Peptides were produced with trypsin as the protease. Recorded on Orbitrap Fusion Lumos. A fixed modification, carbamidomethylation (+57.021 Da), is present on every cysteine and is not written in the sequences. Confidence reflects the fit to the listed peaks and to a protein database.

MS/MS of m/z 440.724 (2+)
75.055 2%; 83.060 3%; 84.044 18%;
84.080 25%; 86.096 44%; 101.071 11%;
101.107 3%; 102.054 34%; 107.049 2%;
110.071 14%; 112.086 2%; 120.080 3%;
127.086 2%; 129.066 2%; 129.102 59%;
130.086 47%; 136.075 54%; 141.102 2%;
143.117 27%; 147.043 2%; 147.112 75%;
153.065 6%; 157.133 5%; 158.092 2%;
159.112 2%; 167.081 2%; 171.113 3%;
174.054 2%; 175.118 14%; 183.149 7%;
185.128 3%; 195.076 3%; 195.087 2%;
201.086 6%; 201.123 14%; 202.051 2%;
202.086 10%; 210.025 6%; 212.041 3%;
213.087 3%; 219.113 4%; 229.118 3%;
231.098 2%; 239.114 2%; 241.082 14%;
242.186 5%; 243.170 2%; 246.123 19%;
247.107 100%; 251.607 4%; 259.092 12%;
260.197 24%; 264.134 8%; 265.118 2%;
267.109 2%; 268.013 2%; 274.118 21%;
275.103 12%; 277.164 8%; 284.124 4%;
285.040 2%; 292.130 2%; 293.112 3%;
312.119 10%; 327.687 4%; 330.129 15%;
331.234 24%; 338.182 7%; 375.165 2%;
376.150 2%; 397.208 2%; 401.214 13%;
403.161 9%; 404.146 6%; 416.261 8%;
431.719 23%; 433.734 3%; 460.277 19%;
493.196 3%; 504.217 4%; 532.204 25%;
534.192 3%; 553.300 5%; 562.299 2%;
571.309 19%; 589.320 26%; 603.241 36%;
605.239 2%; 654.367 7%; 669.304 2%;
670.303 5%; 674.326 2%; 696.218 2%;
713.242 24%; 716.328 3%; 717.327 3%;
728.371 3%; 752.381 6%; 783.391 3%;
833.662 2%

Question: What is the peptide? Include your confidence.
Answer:
1. QYEEALK [99%]

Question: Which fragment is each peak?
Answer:
147.112	y1 +K
260.197	y2 +L
331.234	y3 +A
460.277	y4 +E
589.320	y5 +E
752.381	y6 +Y
292.130	b2 +QY
129.102	y1-18
130.086	y1-17
242.186	y2-18
243.170	y2-17
571.309	y5-18
274.118	b2-18
275.103	b2-17
403.161	b3-18
404.146	b3-17
532.204	b4-18
603.241	b5-18
716.328	b6-18
101.071	a1
264.134	a2
431.719	prec-18^2
157.133	int. AL-28
185.128	int. AL
201.086	int. EA
231.098	int. EE-28
241.082	int. EE-18
259.092	int. EE
265.118	int. YE-28
293.112	int. YE
312.119	int. EEA-18
330.129	int. EEA
493.196	int. YEEA
84.044	imm(E-18)
84.080	imm(K-17)
86.096	imm(L/I)
101.107	imm(K)
102.054	imm(E)
136.075	imm(Y)

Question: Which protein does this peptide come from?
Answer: Probable zinc protease pqqL (PI172_0425, A0AAD1BGP7), residues 652 to 658 (not unique: other genes encoding it, 27).

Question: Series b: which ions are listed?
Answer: b2.

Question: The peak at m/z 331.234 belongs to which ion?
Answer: The ion y3 accounts for m/z 331.234: the last 3 residues (ALK), charge 1+.

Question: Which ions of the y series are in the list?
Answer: y1, y2, y3, y4, y5 and y6.